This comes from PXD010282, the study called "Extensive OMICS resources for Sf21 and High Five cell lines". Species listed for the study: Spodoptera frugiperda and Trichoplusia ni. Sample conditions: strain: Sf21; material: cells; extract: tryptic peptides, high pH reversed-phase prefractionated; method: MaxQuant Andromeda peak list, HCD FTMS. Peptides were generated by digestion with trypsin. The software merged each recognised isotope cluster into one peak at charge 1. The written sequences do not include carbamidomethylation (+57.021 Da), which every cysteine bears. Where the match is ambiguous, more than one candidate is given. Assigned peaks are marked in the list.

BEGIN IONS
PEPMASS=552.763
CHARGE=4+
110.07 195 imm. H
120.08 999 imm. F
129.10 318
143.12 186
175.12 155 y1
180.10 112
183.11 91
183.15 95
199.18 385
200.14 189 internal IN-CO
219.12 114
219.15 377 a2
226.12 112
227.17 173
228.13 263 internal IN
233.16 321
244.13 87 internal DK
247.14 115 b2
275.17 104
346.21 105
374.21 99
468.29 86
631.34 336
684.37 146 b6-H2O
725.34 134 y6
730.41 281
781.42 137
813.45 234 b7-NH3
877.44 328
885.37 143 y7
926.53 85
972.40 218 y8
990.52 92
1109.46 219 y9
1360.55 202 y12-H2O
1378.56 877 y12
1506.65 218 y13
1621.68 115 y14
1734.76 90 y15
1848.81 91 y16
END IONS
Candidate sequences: {"VFINLDKPGDHSCGYCGLR": "near certain"}
Share of listed intensity explained: 59%
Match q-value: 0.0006
Order not shown by the fragments: V1-F2, P8-D10, G14-L18